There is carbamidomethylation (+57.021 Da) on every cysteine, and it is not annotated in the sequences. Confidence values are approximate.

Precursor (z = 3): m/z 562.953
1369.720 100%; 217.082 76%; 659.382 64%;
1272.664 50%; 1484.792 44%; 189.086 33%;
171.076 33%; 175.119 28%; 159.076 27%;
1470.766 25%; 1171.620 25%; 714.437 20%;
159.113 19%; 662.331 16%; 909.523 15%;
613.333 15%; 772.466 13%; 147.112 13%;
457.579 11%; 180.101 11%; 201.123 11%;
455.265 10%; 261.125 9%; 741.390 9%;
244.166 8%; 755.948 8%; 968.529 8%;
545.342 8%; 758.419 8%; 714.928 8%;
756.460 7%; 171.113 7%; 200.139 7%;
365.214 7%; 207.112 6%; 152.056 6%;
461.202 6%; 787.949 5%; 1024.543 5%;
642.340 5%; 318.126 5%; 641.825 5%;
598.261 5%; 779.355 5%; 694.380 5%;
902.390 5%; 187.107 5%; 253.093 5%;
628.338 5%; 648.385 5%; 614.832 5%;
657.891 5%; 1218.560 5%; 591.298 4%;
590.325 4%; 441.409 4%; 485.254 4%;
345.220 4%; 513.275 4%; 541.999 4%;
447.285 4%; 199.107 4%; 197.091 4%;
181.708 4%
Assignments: int. VA = 171.113, y1 = 175.119, a2 = 189.086, int. TP = 199.107, int. SL = 201.123, b2 = 217.082, int. DH = 253.093, b3 = 318.126, y3 = 345.220, y8 2+ = 455.265, int. PTFD = 461.202, y5 = 545.342, int. PTFDH = 598.261, y6 = 659.382, y7 = 772.466, y8 = 909.523, y9 = 1024.543, y10 = 1171.620, y11 = 1272.664, y12 = 1369.720, y13 = 1470.766
Proposed sequence: TDTPTFDHINSLVAR
Confidence: very strong
Formula: C73H115N21O25
Matched intensity: 56%
Bonds covered: 11 of 14
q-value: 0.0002
Neutral mass: 1685.837 Da
Stretches of unproven order: T1-D2, S11-L12, V13-A14

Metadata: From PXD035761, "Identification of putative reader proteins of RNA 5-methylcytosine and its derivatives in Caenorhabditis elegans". Organism(s): Caenorhabditis elegans. Sample conditions: material: whole worm lysate, RNA bait pulldown; time: gravid adult; medium: NGM plates with E. coli HB101. enzyme=trypsin. Mass spectrometer: Q Exactive. Fragment peaks have been charge-reduced to 1+ wherever their charge could be determined.